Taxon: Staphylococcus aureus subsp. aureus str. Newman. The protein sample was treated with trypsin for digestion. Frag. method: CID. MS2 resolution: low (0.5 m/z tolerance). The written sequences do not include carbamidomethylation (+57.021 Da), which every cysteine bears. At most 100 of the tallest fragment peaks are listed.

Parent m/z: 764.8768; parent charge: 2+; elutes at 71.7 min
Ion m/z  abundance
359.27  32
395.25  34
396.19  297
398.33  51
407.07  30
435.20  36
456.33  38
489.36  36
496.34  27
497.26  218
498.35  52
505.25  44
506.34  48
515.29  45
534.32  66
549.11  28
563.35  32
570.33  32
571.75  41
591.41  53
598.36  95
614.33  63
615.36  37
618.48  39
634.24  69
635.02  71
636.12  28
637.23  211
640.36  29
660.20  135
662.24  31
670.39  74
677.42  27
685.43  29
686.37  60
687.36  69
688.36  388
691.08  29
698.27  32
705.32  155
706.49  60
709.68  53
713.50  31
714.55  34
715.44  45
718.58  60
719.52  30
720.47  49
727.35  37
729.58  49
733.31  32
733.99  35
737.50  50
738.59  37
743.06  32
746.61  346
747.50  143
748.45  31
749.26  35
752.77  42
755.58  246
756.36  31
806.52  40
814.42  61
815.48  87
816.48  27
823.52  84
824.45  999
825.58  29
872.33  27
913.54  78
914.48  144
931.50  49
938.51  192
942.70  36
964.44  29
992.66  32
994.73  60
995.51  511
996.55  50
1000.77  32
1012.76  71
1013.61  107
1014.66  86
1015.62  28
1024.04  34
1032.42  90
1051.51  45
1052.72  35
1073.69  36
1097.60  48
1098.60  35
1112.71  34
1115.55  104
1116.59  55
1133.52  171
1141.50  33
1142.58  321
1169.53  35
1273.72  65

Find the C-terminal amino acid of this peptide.
That is arginine (R).

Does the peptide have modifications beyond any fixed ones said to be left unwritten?
Yes, the peptide is modified: a heavy SILAC label on R15.

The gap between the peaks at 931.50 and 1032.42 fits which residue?
They sit 100.92 apart, and that matches threonine (T) (residue mass 101.05).

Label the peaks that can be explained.
a4 = 359.27, y4 = 396.19, y5 = 497.26, a5 = 506.34, b5 = 534.32, a6 = 563.35, y6 = 598.36, y12++ = 637.23, b7-H2O = 687.36, b7-NH3 = 688.36, b7 = 705.32, b7 isotope = 706.49, y7 = 727.35, y8 = 824.45, y8 isotope = 825.58, b9-NH3 = 914.48, b9 = 931.50, y9 = 938.51, y10 = 995.51, y10 isotope = 996.55, b10 = 1032.42, b11-H2O = 1115.55, b11 = 1133.52, y11 = 1142.58

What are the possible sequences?
VGVMFGNPETTPGGR(+10.01) [0.99]

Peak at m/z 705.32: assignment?
Identity of m/z 705.32: b7 - the first 7 residues (VGVMFGN), charge 1+.

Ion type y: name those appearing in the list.
y4, y5, y6, y7, y8, y9, y10, y11 and y12.

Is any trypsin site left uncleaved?
Missed sites: 0.

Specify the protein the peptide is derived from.
Protein RecA (recA, A6QGI4), residues 198 to 212.